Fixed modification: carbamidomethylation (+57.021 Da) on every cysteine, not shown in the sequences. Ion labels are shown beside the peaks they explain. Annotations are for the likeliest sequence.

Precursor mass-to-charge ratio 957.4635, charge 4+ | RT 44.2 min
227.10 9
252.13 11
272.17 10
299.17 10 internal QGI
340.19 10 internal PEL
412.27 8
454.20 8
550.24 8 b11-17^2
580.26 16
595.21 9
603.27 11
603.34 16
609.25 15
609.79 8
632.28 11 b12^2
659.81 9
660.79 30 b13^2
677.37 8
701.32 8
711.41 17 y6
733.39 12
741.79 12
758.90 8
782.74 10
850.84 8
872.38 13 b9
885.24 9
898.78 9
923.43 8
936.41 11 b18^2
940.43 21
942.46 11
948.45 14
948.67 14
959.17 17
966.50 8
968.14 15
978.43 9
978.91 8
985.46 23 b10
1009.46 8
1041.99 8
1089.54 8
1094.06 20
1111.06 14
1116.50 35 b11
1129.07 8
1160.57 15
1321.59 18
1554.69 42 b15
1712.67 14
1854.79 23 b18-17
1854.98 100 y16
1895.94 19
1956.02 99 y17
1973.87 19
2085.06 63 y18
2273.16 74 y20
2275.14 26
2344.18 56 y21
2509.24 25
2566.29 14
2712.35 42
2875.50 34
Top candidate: KEEGAGDQGIMFGYASTETPELMPATLQYSHNILK
Assignment confidence: very likely, 90%
Elemental formula: C168H260N42O56S2 | Theoretical neutral mass: 3825.8230 Da | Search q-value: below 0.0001 | Neutral mass: 3825.825 Da | Residues whose order the peaks leave open: K1-G9, S16-T17, P20-Y29, S30-K35

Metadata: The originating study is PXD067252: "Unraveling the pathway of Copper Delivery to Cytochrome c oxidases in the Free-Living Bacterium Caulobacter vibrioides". The sample was obtained from Caulobacter vibrioides NA1000. Conditions of this sample: strain: NA1000; material: whole cells. Digestion was done with trypsin. MS/MS acquired on timsTOF Pro.